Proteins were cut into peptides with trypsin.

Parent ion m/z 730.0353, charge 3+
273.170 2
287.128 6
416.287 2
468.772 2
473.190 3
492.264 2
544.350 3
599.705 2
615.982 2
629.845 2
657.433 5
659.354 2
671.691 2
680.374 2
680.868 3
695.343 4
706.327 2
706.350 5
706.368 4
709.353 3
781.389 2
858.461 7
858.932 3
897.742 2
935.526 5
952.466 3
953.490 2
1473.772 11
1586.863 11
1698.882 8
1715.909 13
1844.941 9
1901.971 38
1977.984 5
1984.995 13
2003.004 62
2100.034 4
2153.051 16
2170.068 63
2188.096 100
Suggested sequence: ANTGEEINTHSVYDIQIKR [secure, 99%]
Modifications: none | Chemical formula: C93H150N28O33 | Precursor error: -3.6 ppm | Backbone bonds with an ion: 11 of 18 | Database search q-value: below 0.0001 | Neutral mass: 2187.084 Da
Interpreted peaks:
544.350: y_4+
657.433: y_5+
935.526: y_7+
629.845: y_10++
680.374: y_11++
1473.772: y_12+
1586.863: y_13+
1715.909: y_14+
858.461: y_14++
1844.941: y_15+
1901.971: y_16+
2003.004: y_17+
287.128: b_3+
473.190: b_5+
1698.882: y_14-NH3+
1984.995: y_17-H2O+
2100.034: y_18-NH3+
2188.096: precursor+